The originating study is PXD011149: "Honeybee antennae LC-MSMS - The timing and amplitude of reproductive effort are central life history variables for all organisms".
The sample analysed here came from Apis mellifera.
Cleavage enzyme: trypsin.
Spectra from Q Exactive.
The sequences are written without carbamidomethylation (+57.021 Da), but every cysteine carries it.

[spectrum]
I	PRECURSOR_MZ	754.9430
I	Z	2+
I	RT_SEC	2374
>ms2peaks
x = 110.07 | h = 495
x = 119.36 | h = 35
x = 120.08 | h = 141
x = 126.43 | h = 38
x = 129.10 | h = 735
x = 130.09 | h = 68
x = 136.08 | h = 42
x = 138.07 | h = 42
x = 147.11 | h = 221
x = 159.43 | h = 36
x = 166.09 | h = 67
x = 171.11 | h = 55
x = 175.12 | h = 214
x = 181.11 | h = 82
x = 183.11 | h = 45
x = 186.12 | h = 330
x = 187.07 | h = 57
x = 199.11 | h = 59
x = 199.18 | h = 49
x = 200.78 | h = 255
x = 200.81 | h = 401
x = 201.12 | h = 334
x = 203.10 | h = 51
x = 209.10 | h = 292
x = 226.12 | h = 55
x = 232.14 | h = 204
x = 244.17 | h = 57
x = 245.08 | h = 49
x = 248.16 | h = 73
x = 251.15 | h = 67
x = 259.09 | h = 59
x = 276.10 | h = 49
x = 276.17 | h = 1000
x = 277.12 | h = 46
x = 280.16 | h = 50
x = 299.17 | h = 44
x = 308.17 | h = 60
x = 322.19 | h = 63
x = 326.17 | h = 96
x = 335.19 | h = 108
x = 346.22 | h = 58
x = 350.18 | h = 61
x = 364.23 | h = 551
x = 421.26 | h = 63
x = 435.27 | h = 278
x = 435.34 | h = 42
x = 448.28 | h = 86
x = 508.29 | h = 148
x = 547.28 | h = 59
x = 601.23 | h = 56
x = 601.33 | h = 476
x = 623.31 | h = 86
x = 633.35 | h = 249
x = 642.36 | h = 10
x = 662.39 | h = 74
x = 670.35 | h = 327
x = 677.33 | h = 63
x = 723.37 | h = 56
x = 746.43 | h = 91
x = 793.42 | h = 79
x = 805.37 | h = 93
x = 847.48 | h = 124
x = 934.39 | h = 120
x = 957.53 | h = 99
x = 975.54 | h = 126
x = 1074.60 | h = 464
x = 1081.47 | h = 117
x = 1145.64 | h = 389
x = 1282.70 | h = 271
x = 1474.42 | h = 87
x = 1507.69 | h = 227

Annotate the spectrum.
147.11 y1, 248.16 y2, 335.19 y3, 448.28 y4, 633.35 y6, 746.43 y7, 847.48 y8, 975.54 y9, 1074.60 y10, 1145.64 y11, 1282.70 y12, 364.23 b3, 435.27 b4, 662.39 b6, 129.10 y1-H2O, 130.09 y1-NH3, 957.53 y9-H2O, 346.22 b3-H2O, 199.18 a2, 299.17 internal-AVQ, 308.17 internal-HAV, 322.19 internal-LHA, 110.07 imm. H

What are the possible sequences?
ILHAVQTIGQLSTK [99%]

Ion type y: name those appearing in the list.
y1, y2, y3, y4, y6, y7, y8, y9, y10, y11 and y12.

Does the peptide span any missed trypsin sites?
There are none.